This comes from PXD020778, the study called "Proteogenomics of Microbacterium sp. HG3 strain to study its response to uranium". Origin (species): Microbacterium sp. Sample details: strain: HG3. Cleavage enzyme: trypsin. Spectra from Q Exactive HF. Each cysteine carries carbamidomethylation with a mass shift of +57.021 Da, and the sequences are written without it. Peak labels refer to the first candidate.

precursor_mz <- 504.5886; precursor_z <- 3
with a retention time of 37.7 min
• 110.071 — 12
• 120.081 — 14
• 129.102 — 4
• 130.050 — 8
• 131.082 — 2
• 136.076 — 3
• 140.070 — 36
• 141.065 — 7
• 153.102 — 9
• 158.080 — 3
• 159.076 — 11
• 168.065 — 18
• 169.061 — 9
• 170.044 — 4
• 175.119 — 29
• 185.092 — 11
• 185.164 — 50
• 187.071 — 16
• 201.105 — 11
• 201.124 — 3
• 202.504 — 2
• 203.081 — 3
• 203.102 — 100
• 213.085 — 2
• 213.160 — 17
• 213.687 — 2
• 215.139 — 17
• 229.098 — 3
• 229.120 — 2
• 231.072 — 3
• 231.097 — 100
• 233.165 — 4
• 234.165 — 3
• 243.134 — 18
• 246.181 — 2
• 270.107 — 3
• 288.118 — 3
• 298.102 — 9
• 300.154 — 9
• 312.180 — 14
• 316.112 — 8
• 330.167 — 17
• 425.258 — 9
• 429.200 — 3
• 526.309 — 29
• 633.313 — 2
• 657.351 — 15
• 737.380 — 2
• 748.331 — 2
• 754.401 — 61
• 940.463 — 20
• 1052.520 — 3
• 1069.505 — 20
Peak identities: y1 +R 175.119, y2 +H 312.180, y3 +L 425.258, y4 +T 526.309, y5 +M 657.351, y6 +P 754.401, y8 +GE 940.463, y9 +E 1069.505, b2 +TE 231.097, b3 +V 330.167, y6-NH3 737.380, b2-H2O 213.085, a2 203.102, int(EG-CO) 159.076, int(EG-H2O) 169.061, int(VI-CO) 185.164, int(EG) 187.071, int(PM-CO) 201.105, int(EV-CO) 201.124, int(VI) 213.160, int(TL) 215.139, int(PM) 229.098, int(EV) 229.120, int(IE) 243.134, int(EGE-H2O) 298.102, int(IEG) 300.154, int(EGE) 316.112, int(IEGE) 429.200, imm H 110.071
Candidate sequences: {"TEVIEGEPMTLHR": "99%"}
Mass error: -0.7 ppm
Bonds covered: 10 of 12
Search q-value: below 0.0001
Observed mass: 1510.744 Da
Order not fixed by the main ion series: T1-E2, G6-E7